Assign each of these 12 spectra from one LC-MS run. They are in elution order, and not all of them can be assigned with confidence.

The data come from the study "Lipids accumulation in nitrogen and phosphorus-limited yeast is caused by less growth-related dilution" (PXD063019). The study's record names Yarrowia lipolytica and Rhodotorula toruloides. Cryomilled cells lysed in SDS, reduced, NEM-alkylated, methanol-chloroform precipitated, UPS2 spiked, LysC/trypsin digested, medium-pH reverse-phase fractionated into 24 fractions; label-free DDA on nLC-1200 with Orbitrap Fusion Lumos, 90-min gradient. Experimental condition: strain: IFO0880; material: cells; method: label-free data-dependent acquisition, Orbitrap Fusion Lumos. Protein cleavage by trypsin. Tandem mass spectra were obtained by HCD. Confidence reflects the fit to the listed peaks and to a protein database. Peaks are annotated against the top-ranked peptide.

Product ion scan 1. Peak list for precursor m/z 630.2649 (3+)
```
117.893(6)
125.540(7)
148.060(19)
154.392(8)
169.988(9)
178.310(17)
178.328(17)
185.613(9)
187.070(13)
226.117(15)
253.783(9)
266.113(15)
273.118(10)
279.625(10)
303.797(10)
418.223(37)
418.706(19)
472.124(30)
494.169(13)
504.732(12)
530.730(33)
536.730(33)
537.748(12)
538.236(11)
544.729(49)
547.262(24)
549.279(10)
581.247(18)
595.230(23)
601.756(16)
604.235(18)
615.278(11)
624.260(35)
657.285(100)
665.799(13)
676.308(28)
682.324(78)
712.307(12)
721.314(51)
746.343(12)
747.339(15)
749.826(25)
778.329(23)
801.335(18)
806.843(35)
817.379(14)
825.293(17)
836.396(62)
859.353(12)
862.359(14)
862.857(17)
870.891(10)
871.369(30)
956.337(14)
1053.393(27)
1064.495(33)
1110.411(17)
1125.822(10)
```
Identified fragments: no assignments
Proposed sequence: no confident match
Measured neutral mass: 1887.773 Da

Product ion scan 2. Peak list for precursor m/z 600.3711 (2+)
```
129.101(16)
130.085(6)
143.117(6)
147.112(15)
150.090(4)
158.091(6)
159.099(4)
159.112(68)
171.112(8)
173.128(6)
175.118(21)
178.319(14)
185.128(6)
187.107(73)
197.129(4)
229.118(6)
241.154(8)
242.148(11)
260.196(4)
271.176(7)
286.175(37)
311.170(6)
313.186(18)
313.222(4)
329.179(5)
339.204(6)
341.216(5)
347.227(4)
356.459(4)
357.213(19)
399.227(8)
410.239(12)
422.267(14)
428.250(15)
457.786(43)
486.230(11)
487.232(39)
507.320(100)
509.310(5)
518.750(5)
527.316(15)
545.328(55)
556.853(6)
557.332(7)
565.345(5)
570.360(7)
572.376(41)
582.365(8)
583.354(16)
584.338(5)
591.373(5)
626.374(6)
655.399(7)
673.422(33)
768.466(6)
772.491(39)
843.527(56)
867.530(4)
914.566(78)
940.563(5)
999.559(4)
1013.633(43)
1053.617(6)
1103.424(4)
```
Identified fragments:
ion	m/z
y1-H2O+	129.101
y1-NH3+	130.085
internal VA-CO	143.117
y1+	147.112
a2+	159.112
internal VA	171.112
b2+	187.107
internal VAA	242.148
y2+	260.196
b3+	286.175
b4-H2O+	339.204
internal VVAA	341.216
y3+	347.227
b4+	357.213
b5-H2O+	410.239
y8++	422.267
b5+	428.250
y9++	457.786
y10++	507.320
b6-H2O+	509.310
b6+	527.316
y5+	545.328
y11++	556.853
y6+	673.422
y7+	772.491
y8+	843.527
y9+	914.566
y10+	1013.633
Proposed sequence: SVVAAVKPTSLK (prob. 0.99)
Error: -0.7 ppm
Cleavages seen: 10 of 11
Measured neutral mass: 1198.728 Da

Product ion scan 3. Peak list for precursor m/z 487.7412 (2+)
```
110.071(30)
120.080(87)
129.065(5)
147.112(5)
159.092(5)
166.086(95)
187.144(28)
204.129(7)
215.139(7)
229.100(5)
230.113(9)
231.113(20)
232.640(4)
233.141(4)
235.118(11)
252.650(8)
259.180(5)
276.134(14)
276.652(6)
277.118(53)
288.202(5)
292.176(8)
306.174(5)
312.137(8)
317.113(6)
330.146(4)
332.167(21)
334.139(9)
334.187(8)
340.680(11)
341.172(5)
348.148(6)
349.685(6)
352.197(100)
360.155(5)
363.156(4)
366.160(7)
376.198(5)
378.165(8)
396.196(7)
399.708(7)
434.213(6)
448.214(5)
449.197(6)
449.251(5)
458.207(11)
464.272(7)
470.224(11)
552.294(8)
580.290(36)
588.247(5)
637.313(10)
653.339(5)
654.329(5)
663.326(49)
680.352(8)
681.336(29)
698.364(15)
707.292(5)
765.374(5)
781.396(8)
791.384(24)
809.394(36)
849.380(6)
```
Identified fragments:
ion	m/z
immonium H	110.071
immonium F	120.080
y1+	166.086
a2+	187.144
b2+	215.139
internal PM	229.100
internal TQ	230.113
internal HP	235.118
y2-H2O+	276.134
y2-NH3+	277.118
internal PMT-H2O	312.137
internal PMT	330.146
b6-H2O++	332.167
b3-H2O+	334.187
b6++	341.172
b3+	352.197
internal HPM	366.160
y3-NH3+	378.165
b7-H2O++	396.196
b4+	449.251
internal PMTQ	458.207
a5+	552.294
b5+	580.290
a6+	653.339
b6-H2O+	663.326
b6+	681.336
a7+	781.396
b7-H2O+	791.384
b7+	809.394
Proposed sequence: TLHPMTQF (prob. 0.99)
Error: -1.3 ppm
Cleavages seen: 6 of 7
Measured neutral mass: 973.468 Da

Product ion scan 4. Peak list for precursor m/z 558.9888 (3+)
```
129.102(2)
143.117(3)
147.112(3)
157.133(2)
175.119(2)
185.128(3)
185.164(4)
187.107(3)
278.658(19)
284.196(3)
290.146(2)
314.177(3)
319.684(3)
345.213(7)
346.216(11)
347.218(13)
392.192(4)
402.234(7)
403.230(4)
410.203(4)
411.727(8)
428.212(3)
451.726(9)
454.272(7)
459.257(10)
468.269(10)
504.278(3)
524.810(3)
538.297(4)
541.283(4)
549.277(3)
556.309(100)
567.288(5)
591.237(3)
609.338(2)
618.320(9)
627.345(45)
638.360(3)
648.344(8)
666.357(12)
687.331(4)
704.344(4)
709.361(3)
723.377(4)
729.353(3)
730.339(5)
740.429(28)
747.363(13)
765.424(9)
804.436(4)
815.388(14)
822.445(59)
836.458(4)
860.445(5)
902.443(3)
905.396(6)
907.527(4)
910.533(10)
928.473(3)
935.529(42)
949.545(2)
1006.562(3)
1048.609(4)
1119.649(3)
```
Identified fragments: no assignments
Proposed sequence: no confident match
Measured neutral mass: 1673.945 Da

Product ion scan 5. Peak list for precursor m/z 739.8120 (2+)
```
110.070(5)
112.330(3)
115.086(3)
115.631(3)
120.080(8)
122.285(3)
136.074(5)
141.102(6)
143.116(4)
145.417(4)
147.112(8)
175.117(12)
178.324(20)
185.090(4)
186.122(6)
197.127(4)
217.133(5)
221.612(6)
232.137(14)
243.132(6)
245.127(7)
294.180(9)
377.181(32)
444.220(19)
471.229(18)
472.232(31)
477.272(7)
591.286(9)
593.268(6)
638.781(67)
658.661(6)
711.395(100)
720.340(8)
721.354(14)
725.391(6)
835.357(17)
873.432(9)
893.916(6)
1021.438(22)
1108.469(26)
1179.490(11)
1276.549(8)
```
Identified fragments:
ion	m/z
immonium F	120.080
y1+	175.117
y2+	232.137
y4+	444.220
y5+	591.286
y11++	638.781
y6+	720.340
y7+	835.357
y8+	1021.438
y9+	1108.469
y10+	1179.490
y11+	1276.549
Proposed sequence: DSPASWDEFPN[Deamidated]GR (prob. 0.98)
Error: -1.0 ppm
Cleavages seen: 10 of 12
Measured neutral mass: 1477.609 Da

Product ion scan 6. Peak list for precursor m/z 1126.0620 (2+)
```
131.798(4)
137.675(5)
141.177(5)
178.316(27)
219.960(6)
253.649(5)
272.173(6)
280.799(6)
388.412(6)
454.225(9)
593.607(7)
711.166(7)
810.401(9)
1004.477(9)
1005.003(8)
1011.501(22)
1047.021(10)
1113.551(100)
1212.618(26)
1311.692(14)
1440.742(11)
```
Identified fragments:
ion	m/z
y2+	272.173
internal PLNE	454.225
y18++	1011.501
y19++	1047.021
y10+	1113.551
y11+	1212.618
y12+	1311.692
y13+	1440.742
Proposed sequence: SAAPLNEQEVVPLQDETSAPR (prob. 0.90)
Error: -1.5 ppm
Cleavages seen: 7 of 20
Measured neutral mass: 2250.109 Da

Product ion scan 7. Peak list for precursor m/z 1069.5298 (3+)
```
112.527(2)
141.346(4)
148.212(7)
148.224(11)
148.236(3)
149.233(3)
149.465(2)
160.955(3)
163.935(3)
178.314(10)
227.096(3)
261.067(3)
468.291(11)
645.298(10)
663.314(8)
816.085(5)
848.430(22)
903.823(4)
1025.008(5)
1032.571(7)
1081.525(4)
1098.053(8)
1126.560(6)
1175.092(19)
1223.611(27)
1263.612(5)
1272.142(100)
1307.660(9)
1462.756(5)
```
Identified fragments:
ion	m/z
y4+	468.291
b8-H2O+	645.298
b8+	663.314
y9+	1032.571
y20++	1098.053
y21++	1126.560
y22++	1175.092
y23++	1223.611
y24-NH3++	1263.612
y24++	1272.142
y25++	1307.660
y13+	1462.756
Proposed sequence: LGSGGGYAPPPGPPPQAQNPFADQVEHAPPVR picked at isotope +1 (prob. 0.90)
Cleavages seen: 9 of 31
Measured neutral mass: 3205.568 Da (M+1 peak)

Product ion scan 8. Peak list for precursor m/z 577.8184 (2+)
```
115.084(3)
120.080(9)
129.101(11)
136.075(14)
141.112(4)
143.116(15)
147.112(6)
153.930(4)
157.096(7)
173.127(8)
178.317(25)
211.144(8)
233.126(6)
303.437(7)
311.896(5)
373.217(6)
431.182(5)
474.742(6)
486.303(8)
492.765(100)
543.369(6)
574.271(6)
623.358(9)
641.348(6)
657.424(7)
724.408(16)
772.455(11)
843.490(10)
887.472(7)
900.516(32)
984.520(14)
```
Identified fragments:
ion	m/z
immonium Y	136.075
a2+	143.116
internal LP	211.144
y3+	373.217
y4+	486.303
y8++	492.765
y5+	623.358
y6+	724.408
y7+	887.472
y8+	984.520
Proposed sequence: GLPYTHITPR (prob. 0.99)
Error: -1.9 ppm
Cleavages seen: 6 of 9
Measured neutral mass: 1153.622 Da

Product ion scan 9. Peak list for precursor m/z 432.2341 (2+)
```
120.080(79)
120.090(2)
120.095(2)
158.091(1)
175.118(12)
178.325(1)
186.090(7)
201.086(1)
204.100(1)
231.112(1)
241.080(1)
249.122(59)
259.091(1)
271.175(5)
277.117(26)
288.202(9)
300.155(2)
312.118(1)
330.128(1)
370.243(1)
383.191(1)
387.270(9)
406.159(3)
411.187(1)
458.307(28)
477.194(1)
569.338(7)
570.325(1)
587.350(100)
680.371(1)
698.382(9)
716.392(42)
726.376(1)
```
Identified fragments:
ion	m/z
immonium F	120.080
y1-NH3+	158.091
y1+	175.118
internal EA	201.086
internal EE-H2O	241.080
a2+	249.122
internal EE	259.091
y2-NH3+	271.175
b2+	277.117
y2+	288.202
internal EAV	300.155
internal EEA-H2O	312.118
internal EEA	330.128
y3-NH3+	370.243
y3+	387.270
b3+	406.159
y4+	458.307
b4+	477.194
y5-H2O+	569.338
y5-NH3+	570.325
y5+	587.350
y6-H2O+	698.382
y6+	716.392
Proposed sequence: FEEAVLR (prob. 0.99)
Error: -1.4 ppm
Cleavages seen: 6 of 6
Measured neutral mass: 862.454 Da

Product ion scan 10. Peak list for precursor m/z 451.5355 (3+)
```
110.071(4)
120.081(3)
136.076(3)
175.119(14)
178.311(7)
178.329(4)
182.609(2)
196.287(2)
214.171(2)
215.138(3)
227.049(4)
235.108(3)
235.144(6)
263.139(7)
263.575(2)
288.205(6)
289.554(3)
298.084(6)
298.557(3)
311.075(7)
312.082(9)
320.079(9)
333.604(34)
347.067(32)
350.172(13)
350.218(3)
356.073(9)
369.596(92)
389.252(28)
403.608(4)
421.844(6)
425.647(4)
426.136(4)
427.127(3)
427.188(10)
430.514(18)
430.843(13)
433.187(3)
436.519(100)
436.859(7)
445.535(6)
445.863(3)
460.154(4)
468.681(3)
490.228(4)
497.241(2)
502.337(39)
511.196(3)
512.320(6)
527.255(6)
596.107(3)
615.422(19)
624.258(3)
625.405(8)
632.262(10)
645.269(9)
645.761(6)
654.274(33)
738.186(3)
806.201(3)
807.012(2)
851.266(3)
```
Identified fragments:
ion	m/z
y1+	175.119
y2+	288.205
y3+	389.252
precursor-H2O+++	445.535
precursor-NH3+++	445.863
y8-NH3++	490.228
y4+	502.337
y9++	527.255
y5+	615.422
b6+	738.186
b7+	851.266
Proposed sequence: C[Nethylmaleimide]AGNNDILTLR with a calcium ion in place of two protons (+37.947 Da); the site is not settled (prob. 0.90)
Measured neutral mass: 1351.585 Da

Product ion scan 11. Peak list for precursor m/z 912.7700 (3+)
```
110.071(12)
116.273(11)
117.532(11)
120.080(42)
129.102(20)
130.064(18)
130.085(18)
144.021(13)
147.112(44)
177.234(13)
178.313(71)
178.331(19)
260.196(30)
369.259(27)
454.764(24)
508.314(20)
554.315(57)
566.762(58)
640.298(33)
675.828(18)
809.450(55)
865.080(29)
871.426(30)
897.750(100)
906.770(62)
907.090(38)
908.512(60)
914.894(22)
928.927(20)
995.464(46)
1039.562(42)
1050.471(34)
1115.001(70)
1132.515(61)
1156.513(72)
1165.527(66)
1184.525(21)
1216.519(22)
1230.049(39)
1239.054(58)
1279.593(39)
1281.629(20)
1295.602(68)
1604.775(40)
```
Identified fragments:
ion	m/z
immonium H	110.071
immonium F	120.080
y1-H2O+	129.102
y1-NH3+	130.085
y1+	147.112
y2+	260.196
b3+	369.259
b8++	454.764
y4+	508.314
y9++	566.762
y10++	640.298
y11++	675.828
b7+	809.450
b8+	908.512
y8+	995.464
y9+	1132.515
y10+	1279.593
Proposed sequence: LVRPEVDVM[Oxidation]C[Nethylmaleimide]TAFHDNEETFLK picked at isotope +2 (prob. 0.90)
Cleavages seen: 10 of 21
Measured neutral mass: 2735.288 Da (M+2 peak)

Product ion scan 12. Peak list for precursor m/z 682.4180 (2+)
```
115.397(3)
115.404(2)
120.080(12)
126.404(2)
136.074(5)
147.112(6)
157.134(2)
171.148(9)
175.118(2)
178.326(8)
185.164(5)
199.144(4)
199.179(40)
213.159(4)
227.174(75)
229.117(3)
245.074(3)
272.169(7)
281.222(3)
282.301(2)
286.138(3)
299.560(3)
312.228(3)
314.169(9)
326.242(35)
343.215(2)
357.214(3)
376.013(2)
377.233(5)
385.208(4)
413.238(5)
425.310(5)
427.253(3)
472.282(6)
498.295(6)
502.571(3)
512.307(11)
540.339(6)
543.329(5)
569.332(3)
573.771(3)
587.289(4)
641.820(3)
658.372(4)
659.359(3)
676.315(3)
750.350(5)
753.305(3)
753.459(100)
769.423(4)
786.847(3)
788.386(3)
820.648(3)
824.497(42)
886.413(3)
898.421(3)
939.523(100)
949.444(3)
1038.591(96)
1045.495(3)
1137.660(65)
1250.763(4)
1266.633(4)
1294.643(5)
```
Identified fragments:
ion	m/z
internal VV-CO	171.148
y1+	175.118
internal LV-CO	185.164
internal VV	199.144
a2+	199.179
internal LV	213.159
b2+	227.174
y2+	272.169
internal VDA	286.138
internal LVV	312.228
internal VVD	314.169
b3+	326.242
y7++	377.233
internal VVDA	385.208
b4+	425.310
internal LVVD	427.253
y4+	472.282
b5+	540.339
y5+	543.329
y11++	569.332
y7+	753.459
y8+	824.497
y9+	939.523
y10+	1038.591
y11+	1137.660
Proposed sequence: ILVVDAPLASLPR (prob. 0.99)
Error: -1.5 ppm
Cleavages seen: 9 of 12
Measured neutral mass: 1362.821 Da